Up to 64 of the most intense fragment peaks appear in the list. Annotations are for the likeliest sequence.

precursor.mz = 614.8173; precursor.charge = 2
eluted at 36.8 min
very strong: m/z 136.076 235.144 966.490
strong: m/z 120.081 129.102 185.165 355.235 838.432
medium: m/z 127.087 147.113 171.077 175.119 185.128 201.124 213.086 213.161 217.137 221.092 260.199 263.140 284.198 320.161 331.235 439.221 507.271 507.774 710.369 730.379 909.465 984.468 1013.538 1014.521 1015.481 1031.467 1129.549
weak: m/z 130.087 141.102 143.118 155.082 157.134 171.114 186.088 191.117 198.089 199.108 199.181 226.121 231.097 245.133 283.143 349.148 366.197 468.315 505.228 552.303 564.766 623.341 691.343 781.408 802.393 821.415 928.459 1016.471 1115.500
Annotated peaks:
- 129.102: y1-H2O
- 130.087: y1-NH3
- 136.076: immonium Y
- 147.113: y1
- 157.134: int AL-CO
- 185.128: int AL
- 186.088: int GAG
- 221.092: int YG
- 235.144: a2
- 245.133: b2-H2O
- 263.140: b2
- 320.161: b3
- 349.148: int YGAG
- 439.221: y3
- 552.303: y4
- 623.341: y5
- 710.369: y6
- 781.408: y7
- 821.415: y8-NH3
- 838.432: y8
- 909.465: y9
- 966.490: y10
- 1129.549: y11
Sequence: VYGAGASALYEK
Chance of being right: 99%
Chemical formula: C56H85N13O18
Precursor mass error: +5.3 ppm
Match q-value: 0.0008
Observed mass: 1227.620 Da
Stretches of unproven order: Y10-E11

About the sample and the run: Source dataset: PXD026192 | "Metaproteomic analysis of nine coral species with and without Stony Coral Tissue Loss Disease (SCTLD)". Recorded for this sample: organism: Diploria labyrinthiformis; material: coral nubbin (tissue with skeleton). The digestion used trypsin. Mass spectrometer used: Orbitrap Fusion Lumos.